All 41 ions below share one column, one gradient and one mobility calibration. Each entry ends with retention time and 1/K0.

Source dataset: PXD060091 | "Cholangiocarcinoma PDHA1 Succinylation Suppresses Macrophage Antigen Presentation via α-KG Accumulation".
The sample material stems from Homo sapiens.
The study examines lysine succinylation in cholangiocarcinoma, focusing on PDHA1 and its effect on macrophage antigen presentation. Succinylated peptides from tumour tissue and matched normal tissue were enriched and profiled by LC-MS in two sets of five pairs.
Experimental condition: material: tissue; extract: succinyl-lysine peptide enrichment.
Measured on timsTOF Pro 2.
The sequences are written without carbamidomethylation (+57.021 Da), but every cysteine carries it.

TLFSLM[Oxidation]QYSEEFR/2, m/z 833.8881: 50.9 min, 1/K0 1.081
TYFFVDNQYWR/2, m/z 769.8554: 50.4 min, 1/K0 1.037
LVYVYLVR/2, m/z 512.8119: 43.5 min, 1/K0 0.886
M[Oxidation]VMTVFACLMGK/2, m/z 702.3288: 53.7 min, 1/K0 1.000
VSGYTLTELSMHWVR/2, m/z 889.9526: 48.8 min, 1/K0 1.158
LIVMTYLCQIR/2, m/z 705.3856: 52.3 min, 1/K0 0.999
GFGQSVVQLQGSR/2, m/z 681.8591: 29.7 min, 1/K0 0.995
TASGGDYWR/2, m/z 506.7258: 16.1 min, 1/K0 0.838
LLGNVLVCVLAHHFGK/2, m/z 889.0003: 53.8 min, 1/K0 1.174
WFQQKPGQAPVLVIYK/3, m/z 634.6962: 41.6 min, 1/K0 0.864
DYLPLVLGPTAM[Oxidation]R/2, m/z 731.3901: 51.3 min, 1/K0 1.012
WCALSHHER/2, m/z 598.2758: 7.9 min, 1/K0 0.925
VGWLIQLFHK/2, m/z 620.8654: 53.4 min, 1/K0 0.950
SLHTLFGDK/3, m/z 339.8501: 23.6 min, 1/K0 0.734
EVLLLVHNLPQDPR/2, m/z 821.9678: 41.2 min, 1/K0 1.123
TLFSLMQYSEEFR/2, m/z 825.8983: 55.7 min, 1/K0 1.089
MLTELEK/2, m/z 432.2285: 20.0 min, 1/K0 0.804
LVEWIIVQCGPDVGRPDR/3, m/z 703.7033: 47.5 min, 1/K0 0.883
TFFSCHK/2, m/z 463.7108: 12.4 min, 1/K0 0.817
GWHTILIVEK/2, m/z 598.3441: 35.0 min, 1/K0 0.939
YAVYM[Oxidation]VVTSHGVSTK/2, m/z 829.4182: 26.2 min, 1/K0 1.118
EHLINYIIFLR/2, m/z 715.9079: 52.9 min, 1/K0 1.026
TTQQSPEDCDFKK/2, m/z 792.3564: 8.0 min, 1/K0 1.030
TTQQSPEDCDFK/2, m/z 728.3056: 11.8 min, 1/K0 0.971
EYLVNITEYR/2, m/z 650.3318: 39.9 min, 1/K0 0.963
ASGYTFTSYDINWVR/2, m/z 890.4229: 49.8 min, 1/K0 1.105
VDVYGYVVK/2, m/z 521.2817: 34.6 min, 1/K0 0.856
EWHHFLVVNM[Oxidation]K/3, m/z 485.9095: 24.9 min, 1/K0 0.839
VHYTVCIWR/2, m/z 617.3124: 31.2 min, 1/K0 0.930
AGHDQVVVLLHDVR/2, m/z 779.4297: 30.4 min, 1/K0 1.103
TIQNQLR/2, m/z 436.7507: 10.4 min, 1/K0 0.798
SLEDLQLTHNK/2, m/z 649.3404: 22.5 min, 1/K0 0.984
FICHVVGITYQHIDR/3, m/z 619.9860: 29.4 min, 1/K0 0.908
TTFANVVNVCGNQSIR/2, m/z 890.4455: 36.4 min, 1/K0 1.101
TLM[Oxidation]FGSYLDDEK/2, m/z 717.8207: 39.9 min, 1/K0 1.012
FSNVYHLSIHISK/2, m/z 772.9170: 31.1 min, 1/K0 1.068
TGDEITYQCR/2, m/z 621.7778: 13.7 min, 1/K0 0.908
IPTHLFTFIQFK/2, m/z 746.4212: 52.4 min, 1/K0 1.065
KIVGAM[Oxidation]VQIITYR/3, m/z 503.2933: 31.2 min, 1/K0 0.863
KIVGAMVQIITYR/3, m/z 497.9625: 40.8 min, 1/K0 0.855
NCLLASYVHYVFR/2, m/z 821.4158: 51.8 min, 1/K0 1.155